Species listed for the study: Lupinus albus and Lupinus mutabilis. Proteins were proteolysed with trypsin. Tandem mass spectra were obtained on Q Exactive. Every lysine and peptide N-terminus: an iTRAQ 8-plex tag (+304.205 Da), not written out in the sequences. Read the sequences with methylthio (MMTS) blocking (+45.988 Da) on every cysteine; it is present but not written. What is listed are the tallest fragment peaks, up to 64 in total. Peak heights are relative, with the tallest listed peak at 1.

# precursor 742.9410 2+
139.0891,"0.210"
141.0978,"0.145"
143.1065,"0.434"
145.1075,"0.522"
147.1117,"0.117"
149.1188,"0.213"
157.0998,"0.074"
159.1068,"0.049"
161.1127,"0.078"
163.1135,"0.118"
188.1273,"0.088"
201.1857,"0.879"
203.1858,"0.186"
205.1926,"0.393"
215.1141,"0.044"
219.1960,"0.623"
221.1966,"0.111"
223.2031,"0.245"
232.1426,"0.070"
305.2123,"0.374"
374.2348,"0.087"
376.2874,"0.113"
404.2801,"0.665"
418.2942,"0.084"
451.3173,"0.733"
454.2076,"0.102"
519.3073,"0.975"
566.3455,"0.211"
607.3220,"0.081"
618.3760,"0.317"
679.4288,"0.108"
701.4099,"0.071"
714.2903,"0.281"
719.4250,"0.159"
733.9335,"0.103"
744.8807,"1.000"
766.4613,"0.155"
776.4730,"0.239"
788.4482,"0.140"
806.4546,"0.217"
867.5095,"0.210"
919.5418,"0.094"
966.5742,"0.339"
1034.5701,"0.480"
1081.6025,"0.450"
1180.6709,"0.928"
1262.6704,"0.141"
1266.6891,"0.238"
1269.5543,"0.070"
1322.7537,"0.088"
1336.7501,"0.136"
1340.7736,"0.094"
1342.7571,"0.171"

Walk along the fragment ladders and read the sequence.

From precursor m/z 742.9410 and charge 2+, the neutral mass comes to 1483.867 Da.

y series, read from the C-terminus, beginning at water plus a proton (19.018):
y1 451.3173: +432.2995 = K(+304.21)
y2 566.3455: +115.0282 = D
y3 679.4288: +113.0833 = L/I
y4 766.4613: +87.0325 = S
y5 867.5095: +101.0482 = T
y6 966.5742: +99.0647 = V
y7 1081.6025: +115.0283 = D
End of the y ladder to MH+: 403.27 = V with the terminal +304.21

Take a proton (1.007) as the start and read the b series from the N-terminus:
b1 404.2801: +403.2728 = V with the terminal +304.21
b2 519.3073: +115.0272 = D
b3 618.3760: +99.0687 = V
b4 719.4250: +101.0490 = T
b5 806.4546: +87.0296 = S
b6 919.5418: +113.0872 = L/I
b7 1034.5701: +115.0283 = D
The whole peptide (MH+ - H2O) lies 432.29 above the last b ion, matching K(+304.21)

The match is the peptide VDVTSIDK. Its calculated mass is 1483.871 Da. The steps do not tell L from I, so the letters chosen there are not shown by the ladders.

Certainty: very high
Fragment annotation: {"y1": 451.3173, "y2": 566.3455, "y3": 679.4288, "y4": 766.4613, "y5": 867.5095, "y6": 966.5742, "y7": 1081.6025, "b1": 404.2801, "b2": 519.3073, "b3": 618.3760, "b4": 719.4250, "b5": 806.4546, "b6": 919.5418, "b7": 1034.5701, "b4-18": 701.4099, "b5-18": 788.4482, "a1": 376.2874, "prec-18^2+": 733.9335, "cleaved tag": 305.2123}